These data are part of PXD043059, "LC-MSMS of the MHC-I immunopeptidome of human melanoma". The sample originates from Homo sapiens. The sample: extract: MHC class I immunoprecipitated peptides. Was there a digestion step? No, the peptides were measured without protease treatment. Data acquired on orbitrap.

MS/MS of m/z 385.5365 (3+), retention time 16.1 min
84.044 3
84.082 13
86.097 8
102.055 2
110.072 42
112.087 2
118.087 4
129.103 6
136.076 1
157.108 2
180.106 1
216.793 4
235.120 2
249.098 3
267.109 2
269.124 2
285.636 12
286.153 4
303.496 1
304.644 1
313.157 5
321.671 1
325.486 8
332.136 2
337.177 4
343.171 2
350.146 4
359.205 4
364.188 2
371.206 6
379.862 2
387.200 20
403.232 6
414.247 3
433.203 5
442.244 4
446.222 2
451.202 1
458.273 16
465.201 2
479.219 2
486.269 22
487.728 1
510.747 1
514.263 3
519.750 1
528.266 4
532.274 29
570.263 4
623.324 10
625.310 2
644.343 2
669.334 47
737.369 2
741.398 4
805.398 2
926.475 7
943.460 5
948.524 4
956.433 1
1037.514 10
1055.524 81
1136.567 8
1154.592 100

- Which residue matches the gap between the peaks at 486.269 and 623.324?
  The gap amounts to 137.055; the matching residue is histidine (H) at residue mass 137.059.

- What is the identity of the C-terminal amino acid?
  Valine (V).

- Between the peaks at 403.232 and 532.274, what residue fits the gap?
  Gap: 129.042 | Match: glutamate (E) | Residue mass: 129.043

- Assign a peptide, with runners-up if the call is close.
  #1 RETVHEREV | 0.99

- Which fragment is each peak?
  84.04,imm(E-H2O)
102.06,imm(E)
110.07,imm(H)
112.09,imm(R-NH3)
118.09,y1
269.12,b2-NH3
286.15,b2
359.21,a3
379.86,precursor-NH3^3
387.20,b3
403.23,y3
446.22,b7-NH3^2
458.27,a4
486.27,b4
510.75,b8-NH3^2
514.26,y4-H2O
532.27,y4
623.32,b5
669.33,y5
1037.51,b8
1154.59,precursor

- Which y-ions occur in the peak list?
  y1, y3, y4 and y5.

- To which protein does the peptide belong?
  PPP2R1A-PPP2R2A-interacting phosphatase regulator 1 (PABIR1, Q96E09), residues 99 to 107.